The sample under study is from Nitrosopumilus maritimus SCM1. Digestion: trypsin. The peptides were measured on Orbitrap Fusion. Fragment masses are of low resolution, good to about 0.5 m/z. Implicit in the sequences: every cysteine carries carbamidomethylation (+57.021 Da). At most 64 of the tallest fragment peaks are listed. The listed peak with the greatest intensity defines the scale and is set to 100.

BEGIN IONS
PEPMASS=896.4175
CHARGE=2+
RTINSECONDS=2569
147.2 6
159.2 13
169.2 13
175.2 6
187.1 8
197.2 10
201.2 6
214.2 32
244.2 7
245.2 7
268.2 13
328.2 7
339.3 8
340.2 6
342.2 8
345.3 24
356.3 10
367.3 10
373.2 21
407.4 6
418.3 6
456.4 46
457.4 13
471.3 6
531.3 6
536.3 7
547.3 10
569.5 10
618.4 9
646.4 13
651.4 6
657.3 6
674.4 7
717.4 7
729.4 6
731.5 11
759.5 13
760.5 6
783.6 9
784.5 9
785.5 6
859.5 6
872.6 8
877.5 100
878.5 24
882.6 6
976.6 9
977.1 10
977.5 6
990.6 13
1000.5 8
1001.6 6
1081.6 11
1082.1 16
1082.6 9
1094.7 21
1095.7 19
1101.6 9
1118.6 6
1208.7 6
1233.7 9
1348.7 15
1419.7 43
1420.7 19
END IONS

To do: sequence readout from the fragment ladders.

Converting the precursor at m/z 896.4175 (2+) to neutral mass gives 1790.820 Da.

y ladder, starting at 19.018 for water plus a proton, read from the C-terminus:
y1 147.2: +128.2 = K/Q
y3 407.4: +260.2 = a gap that may be E + M, or F + L/I, or L/I + M(+15.99), or P + Y (this step gives no order)
y4 536.3: +128.9 = E
y5 651.4: +115.1 = D
y7 877.5: +226.1 = a gap that may be E + P, or L/I + L/I (this step gives no order)
y8 990.6: +113.1 = L/I
y9 1118.6: +128.0 = K/Q
y10 1233.7: +115.1 = D
y11 1348.7: +115.0 = D
y12 1419.7: +71.0 = A
From the end of the y ladder to the whole peptide (MH+): 372.1 = tentatively W + W

Stepping through the b ions from the N-terminus, beginning from a proton (1.007):
b2 373.2: +372.2 = tentatively W + W
b 674.4: +301.2 = a gap that may be D + W (this step gives no order)

So far the sequence reads <372.2>ADD(K/Q)L<226.1>DE<260.2>(K/Q), with masses in place of the unread parts. L is written for L/I.

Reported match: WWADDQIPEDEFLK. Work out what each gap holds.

- WW: calculated 372.159, observed 372.2
- PE: calculated 226.095, observed 226.1
- FL: calculated 260.152, observed 260.2
Peptide mass: 1790.815 Da (calculated).

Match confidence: 0.99
Annotated peaks: 147.2: y1, 345.3: a2, 373.2: b2, 407.4: y3, 531.3: a4, 536.3: y4, 651.4: y5, 657.3: b5-NH3, 674.4: b5, 784.5: b6-H2O, 859.5: y7-H2O, 877.5: y7, 878.5: y7+i, 990.6: y8, 1101.6: y9-NH3, 1118.6: y9, 1233.7: y10, 1348.7: y11, 1419.7: y12, 1420.7: y12+i